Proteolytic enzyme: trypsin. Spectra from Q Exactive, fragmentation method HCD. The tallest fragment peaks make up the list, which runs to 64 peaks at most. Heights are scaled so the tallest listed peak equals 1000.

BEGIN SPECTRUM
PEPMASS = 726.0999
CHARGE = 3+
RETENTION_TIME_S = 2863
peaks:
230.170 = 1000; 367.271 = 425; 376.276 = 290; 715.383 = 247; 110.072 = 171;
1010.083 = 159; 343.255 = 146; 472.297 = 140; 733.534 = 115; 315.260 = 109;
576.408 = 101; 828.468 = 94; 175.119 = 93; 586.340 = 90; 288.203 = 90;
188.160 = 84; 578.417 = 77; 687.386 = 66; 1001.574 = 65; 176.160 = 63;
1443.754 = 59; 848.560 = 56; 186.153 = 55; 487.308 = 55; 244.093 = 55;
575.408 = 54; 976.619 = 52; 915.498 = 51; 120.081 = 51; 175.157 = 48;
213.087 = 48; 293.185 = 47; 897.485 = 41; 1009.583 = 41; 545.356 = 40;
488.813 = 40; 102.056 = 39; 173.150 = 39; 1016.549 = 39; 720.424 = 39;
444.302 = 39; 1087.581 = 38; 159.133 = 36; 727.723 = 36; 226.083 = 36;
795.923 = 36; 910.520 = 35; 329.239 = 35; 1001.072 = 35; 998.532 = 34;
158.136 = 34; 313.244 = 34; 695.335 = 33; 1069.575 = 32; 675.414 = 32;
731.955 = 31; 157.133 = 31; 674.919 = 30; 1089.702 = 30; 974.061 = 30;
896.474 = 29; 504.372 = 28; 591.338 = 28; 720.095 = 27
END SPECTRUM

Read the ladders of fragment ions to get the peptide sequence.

Given a precursor m/z of 726.0999 and a charge of 3+, the neutral mass equals 2175.278 Da.

The y-ion series, read from the C-terminus, with a start of 19.018 (water plus a proton):
y1 376.276: +357.258 = K(+229.16)
y2 733.534: +357.258 = K(+229.16)
y3 848.560: +115.026 = D
y4 976.619: +128.059 = Q
y5 1089.702: +113.083 = L/I
How far from the last y ion to MH+? 1086.58 = residues not identified by this step

We read the b series from the N-terminus, starting from a proton (1.007):
b1 343.255: +342.248 = L/I with the terminal +229.16
b2 472.297: +129.042 = E
b3 586.340: +114.043 = N
b4 715.383: +129.043 = E
b5 828.468: +113.085 = L/I
b6 915.498: +87.030 = S
b7 1016.549: +101.051 = T
b8 1087.581: +71.032 = A
b? 1443.754: +356.173 = residues not identified by this step
Remaining mass between the last b ion and MH+ - H2O: 714.52 = a mass that would fit K(+229.16) + K(+229.16)

The match is the peptide (+229.16)-LENELSTALQDK(+229.16)K(+229.16). Its calculated mass is 2175.272 Da. These steps cannot tell L from I.

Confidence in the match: 99%
Matched peaks:
- 102.06: E immonium
- 226.08: internal-EN-18
- 230.17: whole tag
- 244.09: internal-EN
- 315.26: a1
- 343.26: b1
- 367.27: y2(2+)
- 376.28: y1
- 444.30: a2
- 472.30: b2
- 488.81: y4(2+)
- 545.36: y5(2+)
- 586.34: b3
- 674.92: y8(2+)
- 675.41: y8(2+) M+1
- 687.39: a4
- 715.38: b4
- 720.10: prec-18(3+)
- 720.42: prec-17(3+)
- 733.53: y2
- 828.47: b5
- 848.56: y3
- 897.49: b6-18
- 915.50: b6
- 976.62: y4
- 998.53: b7-18
- 1016.55: b7
- 1069.58: b8-18
- 1087.58: b8
- 1089.70: y5
- 1443.75: b11